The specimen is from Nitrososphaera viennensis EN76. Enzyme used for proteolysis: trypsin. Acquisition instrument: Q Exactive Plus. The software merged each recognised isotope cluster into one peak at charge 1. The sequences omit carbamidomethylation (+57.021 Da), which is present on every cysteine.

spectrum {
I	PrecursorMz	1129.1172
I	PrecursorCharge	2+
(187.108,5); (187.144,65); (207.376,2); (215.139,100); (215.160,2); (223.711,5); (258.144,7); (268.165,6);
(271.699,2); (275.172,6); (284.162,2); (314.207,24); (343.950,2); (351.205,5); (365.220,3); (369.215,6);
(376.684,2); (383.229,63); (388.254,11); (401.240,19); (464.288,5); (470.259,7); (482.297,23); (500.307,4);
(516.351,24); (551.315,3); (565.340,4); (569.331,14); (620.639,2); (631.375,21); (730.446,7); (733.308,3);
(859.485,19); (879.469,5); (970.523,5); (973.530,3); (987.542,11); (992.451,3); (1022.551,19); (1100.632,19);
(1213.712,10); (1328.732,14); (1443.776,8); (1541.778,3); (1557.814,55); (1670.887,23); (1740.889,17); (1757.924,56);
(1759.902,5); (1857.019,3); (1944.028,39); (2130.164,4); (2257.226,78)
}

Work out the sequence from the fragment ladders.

The 2+ precursor at m/z 1129.1172 corresponds to a neutral mass of 2256.220 Da.

y ladder from the C-terminus, baseline water + proton = 19.018:
y2 275.172: +256.154 = a gap (could be K + Q, in either order)
y3 388.254: +113.082 = L/I
y4 516.351: +128.097 = K
y5 631.375: +115.024 = D
y6 730.446: +99.071 = V
y7 859.485: +129.039 = E
y8 987.542: +128.057 = Q
y9 1100.632: +113.090 = L/I
y10 1213.712: +113.080 = L/I
y11 1328.732: +115.020 = D
y12 1443.776: +115.044 = D
y13 1557.814: +114.038 = N
y14 1670.887: +113.073 = L/I
y15 1757.924: +87.037 = S
y17 1944.028: +186.104 = a gap (could be S + V, in either order)
From the last y ion to the whole peptide (MH+): 313.20 = a stretch that the mass alone does not identify

b-ion ladder, read starting at the N-terminus, from a single proton (1.007):
b2 215.139: +214.132 = a gap (could be L/I + T, in either order)
b3 314.207: +99.068 = V
b4 401.240: +87.033 = S
b5 500.307: +99.067 = V

Putting the steps together: (214.132 Da)VSVSLNDDLLQEVDKL(256.154 Da). This is not a full sequence. Any L could be I.

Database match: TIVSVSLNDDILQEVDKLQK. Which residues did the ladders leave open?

214.132 = TI (calculated 214.132)
256.154 = QK (calculated 256.154)
Whole peptide: calculated 2256.221 Da, measured 2256.220.

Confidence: 0.99
Interpreted peaks:
VS internal: 187.108
a2: 187.144
b2: 215.139
y2-NH3: 258.144
y2: 275.172
b3: 314.207
b4-H2O: 383.229
y3: 388.254
b4: 401.240
DILQ internal: 470.259
b5-H2O: 482.297
b5: 500.307
y4: 516.351
b6-H2O: 569.331
y5: 631.375
y6: 730.446
y7: 859.485
y15 2+: 879.469
y8-NH3: 970.523
y8: 987.542
y9: 1100.632
y10: 1213.712
y11: 1328.732
y12: 1443.776
y13: 1557.814
y14: 1670.887
y15-NH3: 1740.889
y15: 1757.924
y16: 1857.019
y17: 1944.028
prec: 2257.226